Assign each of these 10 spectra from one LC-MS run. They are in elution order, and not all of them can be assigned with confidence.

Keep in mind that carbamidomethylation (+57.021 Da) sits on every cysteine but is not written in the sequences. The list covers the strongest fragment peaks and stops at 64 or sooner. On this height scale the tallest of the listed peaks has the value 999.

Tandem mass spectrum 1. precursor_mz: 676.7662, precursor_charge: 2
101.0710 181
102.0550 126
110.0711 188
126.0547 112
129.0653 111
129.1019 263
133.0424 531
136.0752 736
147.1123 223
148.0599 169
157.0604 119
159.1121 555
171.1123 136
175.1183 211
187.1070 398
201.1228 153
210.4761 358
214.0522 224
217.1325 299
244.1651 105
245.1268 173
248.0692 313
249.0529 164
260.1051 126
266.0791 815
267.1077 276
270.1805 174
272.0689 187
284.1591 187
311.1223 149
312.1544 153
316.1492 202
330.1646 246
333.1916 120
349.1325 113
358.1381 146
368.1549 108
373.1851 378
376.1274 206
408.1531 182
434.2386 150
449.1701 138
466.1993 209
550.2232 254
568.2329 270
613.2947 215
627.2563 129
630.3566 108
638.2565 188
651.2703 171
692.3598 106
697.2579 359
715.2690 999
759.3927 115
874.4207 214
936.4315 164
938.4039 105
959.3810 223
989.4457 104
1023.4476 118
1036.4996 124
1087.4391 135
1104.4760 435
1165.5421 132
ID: EHTAEM[Oxidation]PFQCS
Conf.: 99%
Close rivals: nothing close
Theoretical neutral mass: 1351.5173 Da | Error: +0.4 ppm | Matched intensity: 42% | Source protein: ZP domain-containing protein-like (LOC116301744, A0A6P8IIX3)
Matched peaks: {"266.0791": "y2", "638.2565": "y5", "267.1077": "b2", "368.1549": "b3", "568.2329": "b5", "715.2690": "b6", "358.1381": "b6²⁺", "959.3810": "b8", "1087.4391": "b9", "248.0692": "y2-H2O", "376.1274": "y3-H2O", "550.2232": "b5-H2O", "651.2703": "b6-CH4SO", "697.2579": "b6-H2O", "349.1325": "b6-H2O²⁺", "1023.4476": "b9-CH4SO", "102.0550": "a1", "373.1851": "PFQ internal", "449.1701": "TAEM[Oxidation] internal", "101.0710": "imm. Q", "110.0711": "imm. H", "133.0424": "imm. C(cam)"}

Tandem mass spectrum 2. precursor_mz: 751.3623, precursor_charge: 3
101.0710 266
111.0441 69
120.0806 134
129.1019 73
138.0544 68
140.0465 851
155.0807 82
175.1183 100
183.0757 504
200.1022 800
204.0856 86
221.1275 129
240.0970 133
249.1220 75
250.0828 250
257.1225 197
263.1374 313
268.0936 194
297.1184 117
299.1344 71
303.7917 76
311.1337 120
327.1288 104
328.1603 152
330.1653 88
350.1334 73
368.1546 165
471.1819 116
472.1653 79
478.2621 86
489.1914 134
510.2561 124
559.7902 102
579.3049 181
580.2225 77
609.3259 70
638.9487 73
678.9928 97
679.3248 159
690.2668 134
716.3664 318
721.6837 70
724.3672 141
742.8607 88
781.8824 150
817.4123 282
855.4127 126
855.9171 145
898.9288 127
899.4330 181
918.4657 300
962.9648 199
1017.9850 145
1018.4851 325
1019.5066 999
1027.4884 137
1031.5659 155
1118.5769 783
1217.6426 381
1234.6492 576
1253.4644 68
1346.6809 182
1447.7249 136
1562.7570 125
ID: AQQGASFDTEVVTTTHTTTTR
Conf.: 99%
Close rivals: nothing close
Theoretical neutral mass: 2251.0717 Da | Error: -2.9 ppm | Matched intensity: 64% | Source protein: Band 4.1-like protein 1 (LOC116288924, A0A6P8HGD4)
Matched peaks: {"175.1183": "y1", "478.2621": "y4", "579.3049": "y5", "716.3664": "y6", "817.4123": "y7", "918.4657": "y8", "1019.5066": "y9", "510.2561": "y9²⁺", "1118.5769": "y10", "559.7902": "y10²⁺", "1217.6426": "y11", "609.3259": "y11²⁺", "1346.6809": "y12", "1447.7249": "y13", "724.3672": "y13²⁺", "1562.7570": "y14", "781.8824": "y14²⁺", "855.4127": "y15²⁺", "898.9288": "y16²⁺", "962.9648": "y18²⁺", "200.1022": "b2", "328.1603": "b3", "1017.9850": "y19-H2O²⁺", "1018.4851": "y19-NH3²⁺", "183.0757": "b2-NH3", "311.1337": "b3-NH3", "368.1546": "b4-NH3", "257.1225": "QQ internal", "330.1653": "TEV internal", "350.1334": "SFD internal", "101.0710": "imm. Q", "120.0806": "imm. F", "855.9171": "y15²⁺ M+1", "899.4330": "y16²⁺ M+1"}

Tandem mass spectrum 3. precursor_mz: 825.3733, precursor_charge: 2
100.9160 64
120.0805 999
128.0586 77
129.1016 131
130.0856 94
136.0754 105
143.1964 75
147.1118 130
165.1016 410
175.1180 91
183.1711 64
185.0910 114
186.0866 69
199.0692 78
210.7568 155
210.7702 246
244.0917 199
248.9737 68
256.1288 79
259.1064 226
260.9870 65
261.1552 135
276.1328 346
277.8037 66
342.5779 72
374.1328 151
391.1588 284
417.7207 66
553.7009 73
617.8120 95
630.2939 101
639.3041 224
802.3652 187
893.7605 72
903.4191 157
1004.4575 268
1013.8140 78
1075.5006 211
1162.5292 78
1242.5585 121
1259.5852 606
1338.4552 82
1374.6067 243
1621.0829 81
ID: FQDPSATTYYNTNK
Conf.: 99%
Close rivals: nothing close
Theoretical neutral mass: 1648.7369 Da | Error: -2.9 ppm | Matched intensity: 71% | Source protein: Uncharacterized protein LOC116306924 isoform X3 (LOC116306924, A0A6P8J0F4)
Matched peaks: {"147.1118": "y1", "261.1552": "y2", "639.3041": "y5", "802.3652": "y6", "903.4191": "y7", "1004.4575": "y8", "1075.5006": "y9", "1162.5292": "y10", "1259.5852": "y11", "630.2939": "y11²⁺", "1374.6067": "y12", "276.1328": "b2", "391.1588": "b3", "129.1016": "y1-H2O", "130.0856": "y1-NH3", "1242.5585": "y11-NH3", "259.1064": "b2-NH3", "374.1328": "b3-NH3", "185.0910": "PS internal", "244.0917": "QD internal", "256.1288": "PSA internal", "120.0805": "imm. F", "136.0754": "imm. Y"}

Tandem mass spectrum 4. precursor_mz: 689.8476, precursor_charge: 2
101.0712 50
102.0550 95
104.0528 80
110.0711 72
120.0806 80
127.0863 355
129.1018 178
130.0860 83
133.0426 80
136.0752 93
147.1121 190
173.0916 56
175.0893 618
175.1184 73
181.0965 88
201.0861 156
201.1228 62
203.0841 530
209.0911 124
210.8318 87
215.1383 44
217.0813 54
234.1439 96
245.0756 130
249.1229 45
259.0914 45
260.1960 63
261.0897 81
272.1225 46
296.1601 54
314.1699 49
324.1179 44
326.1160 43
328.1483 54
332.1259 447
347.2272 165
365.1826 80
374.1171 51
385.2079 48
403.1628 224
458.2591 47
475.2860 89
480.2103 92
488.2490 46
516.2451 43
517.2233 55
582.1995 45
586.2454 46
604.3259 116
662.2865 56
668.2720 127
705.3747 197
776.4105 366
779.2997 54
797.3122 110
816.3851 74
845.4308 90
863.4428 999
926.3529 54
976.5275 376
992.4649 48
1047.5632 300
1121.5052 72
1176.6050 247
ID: none found

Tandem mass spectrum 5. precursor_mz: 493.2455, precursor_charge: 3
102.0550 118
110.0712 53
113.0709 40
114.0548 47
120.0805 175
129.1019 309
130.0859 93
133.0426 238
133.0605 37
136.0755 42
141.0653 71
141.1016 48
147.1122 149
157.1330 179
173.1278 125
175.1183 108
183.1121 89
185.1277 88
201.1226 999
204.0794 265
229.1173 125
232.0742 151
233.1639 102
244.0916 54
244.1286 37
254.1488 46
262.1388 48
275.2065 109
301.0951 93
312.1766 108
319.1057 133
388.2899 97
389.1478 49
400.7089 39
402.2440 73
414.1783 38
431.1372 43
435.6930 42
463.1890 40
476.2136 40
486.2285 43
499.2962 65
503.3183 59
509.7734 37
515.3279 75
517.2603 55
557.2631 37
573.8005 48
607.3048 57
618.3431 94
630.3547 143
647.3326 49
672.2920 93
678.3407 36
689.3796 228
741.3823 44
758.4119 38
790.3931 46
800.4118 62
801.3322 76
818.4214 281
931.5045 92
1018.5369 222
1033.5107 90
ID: no peptide assigned

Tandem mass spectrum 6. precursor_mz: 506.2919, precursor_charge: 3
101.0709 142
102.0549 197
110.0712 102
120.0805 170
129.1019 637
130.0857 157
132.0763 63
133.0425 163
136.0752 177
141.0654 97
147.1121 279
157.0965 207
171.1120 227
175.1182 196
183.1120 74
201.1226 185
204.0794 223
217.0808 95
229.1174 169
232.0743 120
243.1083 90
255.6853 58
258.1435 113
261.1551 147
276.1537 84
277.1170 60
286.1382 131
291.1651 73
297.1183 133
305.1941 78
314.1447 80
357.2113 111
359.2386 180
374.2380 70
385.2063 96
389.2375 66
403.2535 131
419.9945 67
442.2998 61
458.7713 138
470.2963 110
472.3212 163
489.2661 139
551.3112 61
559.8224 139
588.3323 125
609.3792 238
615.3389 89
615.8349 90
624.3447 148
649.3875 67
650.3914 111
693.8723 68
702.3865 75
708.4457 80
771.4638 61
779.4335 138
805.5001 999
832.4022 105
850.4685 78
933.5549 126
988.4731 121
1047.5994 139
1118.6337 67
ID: IGVQ[Deamidated]ANQPVHIALR
Conf.: 99%
Close rivals: nothing close
Theoretical neutral mass: 1515.8522 Da | Error: +1.1 ppm | Matched intensity: 41% | Source protein: NADH dehydrogenase [ubiquinone] 1 alpha subcomplex subunit 8 (LOC116296624, A0A6P8HVU3)
Matched peaks: {"175.1182": "y1", "359.2386": "y3", "472.3212": "y4", "609.3792": "y5", "305.1941": "y5²⁺", "708.4457": "y6", "805.5001": "y7", "403.2535": "y7²⁺", "933.5549": "y8", "1047.5994": "y9", "1118.6337": "y10", "559.8224": "y10²⁺", "624.3447": "y11²⁺", "702.3865": "y13²⁺", "171.1120": "b2", "458.7713": "y8-NH3²⁺", "551.3112": "y10-NH3²⁺", "615.8349": "y11-NH3²⁺", "693.8723": "y13-NH3²⁺", "286.1382": "GVQ[Deamidated] internal", "314.1447": "ANQ internal", "101.0709": "imm. Q", "110.0712": "imm. H"}

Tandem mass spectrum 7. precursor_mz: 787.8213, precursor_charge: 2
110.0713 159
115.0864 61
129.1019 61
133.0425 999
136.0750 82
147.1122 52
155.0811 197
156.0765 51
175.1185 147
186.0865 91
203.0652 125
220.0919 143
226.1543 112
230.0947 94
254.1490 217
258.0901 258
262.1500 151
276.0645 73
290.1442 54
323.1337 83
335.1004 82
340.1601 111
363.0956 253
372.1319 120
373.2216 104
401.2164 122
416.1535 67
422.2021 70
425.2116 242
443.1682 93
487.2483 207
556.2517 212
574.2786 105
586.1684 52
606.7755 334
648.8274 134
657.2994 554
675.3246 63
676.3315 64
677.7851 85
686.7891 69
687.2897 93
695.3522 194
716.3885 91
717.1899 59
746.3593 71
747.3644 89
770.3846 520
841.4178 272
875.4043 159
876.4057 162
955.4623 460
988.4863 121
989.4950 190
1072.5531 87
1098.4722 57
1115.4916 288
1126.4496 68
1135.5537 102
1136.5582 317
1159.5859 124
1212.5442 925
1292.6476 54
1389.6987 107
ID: unknown

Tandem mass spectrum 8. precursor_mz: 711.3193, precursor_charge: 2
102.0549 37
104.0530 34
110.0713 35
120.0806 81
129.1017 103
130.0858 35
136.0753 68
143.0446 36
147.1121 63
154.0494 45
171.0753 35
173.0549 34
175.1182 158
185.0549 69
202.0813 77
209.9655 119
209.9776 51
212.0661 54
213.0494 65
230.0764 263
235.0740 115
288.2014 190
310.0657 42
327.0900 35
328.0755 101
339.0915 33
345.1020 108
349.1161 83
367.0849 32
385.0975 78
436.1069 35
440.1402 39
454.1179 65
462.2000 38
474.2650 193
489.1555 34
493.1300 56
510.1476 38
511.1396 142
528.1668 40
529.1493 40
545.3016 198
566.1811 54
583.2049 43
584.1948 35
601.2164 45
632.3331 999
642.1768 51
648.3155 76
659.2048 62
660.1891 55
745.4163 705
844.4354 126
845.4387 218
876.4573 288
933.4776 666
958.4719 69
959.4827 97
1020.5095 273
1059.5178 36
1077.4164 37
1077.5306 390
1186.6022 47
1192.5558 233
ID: DNDGSGMISAGELR
Conf.: 99%
Close rivals: nothing close
Theoretical neutral mass: 1420.6253 Da | Error: -0.9 ppm | Matched intensity: 70% | Source protein: Myosin-2 essential light chain-like (LOC116290646, A0A6P8HLU3)
Matched peaks: {"175.1182": "y1", "288.2014": "y2", "474.2650": "y4", "545.3016": "y5", "632.3331": "y6", "745.4163": "y7", "876.4573": "y8", "933.4776": "y9", "1020.5095": "y10", "1077.5306": "y11", "1192.5558": "y12", "230.0764": "b2", "345.1020": "b3", "489.1555": "b5", "1059.5178": "y11-H2O", "212.0661": "b2-H2O", "213.0494": "b2-NH3", "327.0900": "b3-H2O", "328.0755": "b3-NH3", "385.0975": "b4-NH3", "528.1668": "b6-H2O", "529.1493": "b6-NH3", "659.2048": "b7-H2O", "660.1891": "b7-NH3", "202.0813": "a2", "173.0549": "DG internal", "102.0549": "imm. E", "104.0530": "imm. M"}

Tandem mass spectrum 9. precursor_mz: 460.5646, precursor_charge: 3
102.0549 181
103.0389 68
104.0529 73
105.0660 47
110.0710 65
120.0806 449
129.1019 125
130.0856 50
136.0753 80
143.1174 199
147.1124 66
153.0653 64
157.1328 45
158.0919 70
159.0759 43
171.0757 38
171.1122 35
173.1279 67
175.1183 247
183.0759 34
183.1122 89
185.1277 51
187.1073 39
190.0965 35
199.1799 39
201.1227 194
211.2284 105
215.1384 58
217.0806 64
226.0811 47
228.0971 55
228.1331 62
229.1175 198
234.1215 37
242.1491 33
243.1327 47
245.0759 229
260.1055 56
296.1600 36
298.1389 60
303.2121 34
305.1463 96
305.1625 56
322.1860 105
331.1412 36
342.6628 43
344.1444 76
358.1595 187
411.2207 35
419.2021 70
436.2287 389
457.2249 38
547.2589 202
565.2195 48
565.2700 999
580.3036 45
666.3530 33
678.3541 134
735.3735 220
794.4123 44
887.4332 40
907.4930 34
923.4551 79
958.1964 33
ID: LDEVSTGIENFR
Conf.: 99%
Close rivals: nothing close
Theoretical neutral mass: 1378.6729 Da | Error: -0.6 ppm | Matched intensity: 69% | Source protein: Tropomyosin-2-like (LOC116287308, A0A6P8H2K8)
Matched peaks: {"175.1183": "y1", "322.1860": "y2", "436.2287": "y3", "565.2700": "y4", "678.3541": "y5", "735.3735": "y6", "923.4551": "y8", "229.1175": "b2", "358.1595": "b3", "457.2249": "b4", "158.0919": "y1-NH3", "305.1625": "y2-NH3", "419.2021": "y3-NH3", "547.2589": "y4-H2O", "201.1227": "a2", "143.1174": "GI-CO internal", "159.0759": "TG internal", "171.1122": "GI internal", "187.1073": "VS internal", "215.1384": "IE-CO internal", "217.0806": "DE-CO internal", "243.1327": "IE internal", "245.0759": "DE internal", "344.1444": "DEV internal", "102.0549": "imm. E", "120.0806": "imm. F"}

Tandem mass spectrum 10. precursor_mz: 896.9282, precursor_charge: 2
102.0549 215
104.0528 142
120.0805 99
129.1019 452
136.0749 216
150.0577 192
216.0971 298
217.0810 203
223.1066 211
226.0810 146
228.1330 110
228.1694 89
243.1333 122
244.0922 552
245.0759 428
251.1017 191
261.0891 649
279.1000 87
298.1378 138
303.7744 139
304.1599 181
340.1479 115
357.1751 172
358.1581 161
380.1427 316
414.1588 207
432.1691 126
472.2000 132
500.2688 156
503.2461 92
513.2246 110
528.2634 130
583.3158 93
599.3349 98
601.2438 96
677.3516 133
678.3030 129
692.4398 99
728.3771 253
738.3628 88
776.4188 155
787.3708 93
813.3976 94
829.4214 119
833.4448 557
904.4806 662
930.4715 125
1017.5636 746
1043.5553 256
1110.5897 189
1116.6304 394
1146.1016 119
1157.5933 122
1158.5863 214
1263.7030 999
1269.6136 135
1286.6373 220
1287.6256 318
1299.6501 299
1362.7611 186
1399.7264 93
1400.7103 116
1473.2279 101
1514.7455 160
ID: VKEELETTLNELN[Deamidated]EM
Conf.: 50%
Close rivals: VKEELETTLN[Deamidated]ELNEM [45%]
Source protein: Tropomyosin-like (LOC116303629, A0A6P8IPS3)
Matched peaks for the leading candidate: {"150.0577": "y1", "279.1000": "y2", "228.1694": "b2", "599.3349": "b5", "728.3771": "b6", "829.4214": "b7", "930.4715": "b8", "1043.5553": "b9", "1157.5933": "b10", "1286.6373": "b11", "1399.7264": "b12", "1514.7455": "b13", "261.0891": "y2-H2O", "1269.6136": "b11-NH3", "813.3976": "b14-H2O²⁺", "340.1479": "ELN[Deamidated]-H2O internal", "357.1751": "LNE internal", "358.1581": "ELN[Deamidated] internal", "472.2000": "NELN[Deamidated] internal", "500.2688": "KEEL internal", "102.0549": "imm. E", "104.0528": "imm. M"}

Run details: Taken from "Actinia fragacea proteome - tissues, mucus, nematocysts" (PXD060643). Species: Actinia fragacea. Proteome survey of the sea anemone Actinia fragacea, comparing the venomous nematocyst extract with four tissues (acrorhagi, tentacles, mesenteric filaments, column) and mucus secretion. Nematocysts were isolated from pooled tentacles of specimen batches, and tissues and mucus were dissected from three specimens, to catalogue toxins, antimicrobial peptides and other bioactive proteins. Sample conditions: extract: SDT buffer protein extract, trypsin digest. Enzymatic digestion was performed using trypsin. Recorded on Q Exactive HF.